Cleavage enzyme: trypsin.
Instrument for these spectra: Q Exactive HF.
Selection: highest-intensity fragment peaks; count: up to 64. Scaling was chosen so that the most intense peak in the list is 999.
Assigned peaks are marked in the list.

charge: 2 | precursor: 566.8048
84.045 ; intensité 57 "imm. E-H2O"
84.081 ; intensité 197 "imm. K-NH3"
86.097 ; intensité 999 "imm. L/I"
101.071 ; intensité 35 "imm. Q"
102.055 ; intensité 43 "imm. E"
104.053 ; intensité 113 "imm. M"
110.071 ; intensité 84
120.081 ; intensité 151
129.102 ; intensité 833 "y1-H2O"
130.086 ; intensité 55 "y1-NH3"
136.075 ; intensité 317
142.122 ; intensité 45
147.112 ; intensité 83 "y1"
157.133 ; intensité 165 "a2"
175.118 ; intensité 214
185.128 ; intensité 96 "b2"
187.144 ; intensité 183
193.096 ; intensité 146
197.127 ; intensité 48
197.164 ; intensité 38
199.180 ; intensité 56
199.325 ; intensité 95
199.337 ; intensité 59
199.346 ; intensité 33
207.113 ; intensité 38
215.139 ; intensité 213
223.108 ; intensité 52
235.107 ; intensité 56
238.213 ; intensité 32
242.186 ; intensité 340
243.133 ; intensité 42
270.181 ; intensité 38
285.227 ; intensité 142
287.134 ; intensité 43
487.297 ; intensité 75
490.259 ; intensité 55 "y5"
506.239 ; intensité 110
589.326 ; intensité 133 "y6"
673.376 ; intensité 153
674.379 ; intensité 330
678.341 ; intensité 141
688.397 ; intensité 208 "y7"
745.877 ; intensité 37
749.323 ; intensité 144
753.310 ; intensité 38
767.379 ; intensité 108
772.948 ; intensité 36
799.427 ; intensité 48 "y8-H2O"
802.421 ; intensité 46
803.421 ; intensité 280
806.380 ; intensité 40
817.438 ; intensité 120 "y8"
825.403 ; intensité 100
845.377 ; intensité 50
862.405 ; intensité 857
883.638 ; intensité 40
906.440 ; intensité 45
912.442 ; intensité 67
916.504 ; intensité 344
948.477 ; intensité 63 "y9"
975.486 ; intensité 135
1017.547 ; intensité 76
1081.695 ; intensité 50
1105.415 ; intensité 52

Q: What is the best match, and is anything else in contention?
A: ALMEVVQSGAK
ID confidence: 99%

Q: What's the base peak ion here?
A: It is imm. L/I at m/z 86.097: the immonium ion of leucine or isoleucine.

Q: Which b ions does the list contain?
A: b2.

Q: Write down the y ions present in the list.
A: y1, y5, y6, y7, y8 and y9.